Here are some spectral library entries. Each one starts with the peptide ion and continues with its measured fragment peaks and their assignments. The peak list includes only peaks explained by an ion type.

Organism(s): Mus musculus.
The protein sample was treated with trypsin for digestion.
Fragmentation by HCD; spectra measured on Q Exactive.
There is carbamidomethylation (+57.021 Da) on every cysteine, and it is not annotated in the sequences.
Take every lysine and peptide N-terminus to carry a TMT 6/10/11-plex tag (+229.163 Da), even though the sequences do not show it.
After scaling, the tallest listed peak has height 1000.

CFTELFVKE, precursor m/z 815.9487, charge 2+
- 120.081 (198) [immonium F]
- 230.170 (1000) [tag ion]
- 362.206 (199) [a1]
- 390.201 (351) [b1]
- 505.319 (272) [y2]
- 509.275 (88) [a2]
- 537.271 (107) [b2]
- 604.387 (107) [y3]
- 638.318 (105) [b3]
- 739.361 (66) [a4]
- 742.422 (53) [b8²⁺]
- 751.456 (134) [y4]
- 767.360 (240) [b4]
- 864.540 (74) [y5]
- 880.444 (260) [b5]
- 999.519 (45) [a6]
- 1027.514 (134) [b6]
- 1094.631 (47) [y7]
- 1126.586 (54) [b7]
Probability: 0.99

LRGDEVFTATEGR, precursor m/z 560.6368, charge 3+
- 102.056 (120) [immonium E]
- 112.087 (110) [immonium R-NH3]
- 120.081 (509) [immonium F]
- 158.093 (239) [y1-NH3]
- 173.092 (79) [internal TA]
- 175.119 (326) [y1]
- 215.114 (105) [y2-NH3]
- 230.171 (465) [tag ion]
- 232.141 (610) [y2]
- 250.182 (80) [b2²⁺]
- 336.206 (1000) [b4²⁺]
- 400.728 (401) [b5²⁺]
- 450.261 (130) [b6²⁺]
- 462.231 (102) [y4]
- 523.796 (124) [b7²⁺]
- 533.269 (162) [y5]
- 565.315 (134) [b8-H2O²⁺]
- 574.321 (101) [b8²⁺]
- 634.317 (232) [y6]
- 654.379 (158) [b4-NH3]
- 671.403 (86) [b4]
- 781.385 (108) [y7]
- 783.423 (143) [b5-NH3]
- 899.515 (79) [b6]
- 1009.495 (75) [y9]
Probability: 0.99

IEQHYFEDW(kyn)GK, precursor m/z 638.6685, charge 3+
- 102.056 (94) [immonium E]
- 110.072 (873) [immonium H]
- 120.081 (228) [immonium F]
- 136.076 (451) [immonium Y]
- 230.170 (1000) [tag ion]
- 315.260 (83) [a1]
- 343.254 (162) [b1]
- 369.211 (185) [b4²⁺]
- 376.276 (411) [y1]
- 433.298 (172) [y2]
- 472.297 (216) [b2]
- 572.360 (83) [a3]
- 600.355 (485) [b3]
- 606.345 (51) [y3-NH3]
- 623.373 (109) [y3]
- 709.421 (58) [a4]
- 737.415 (156) [b4]
Probability: 0.90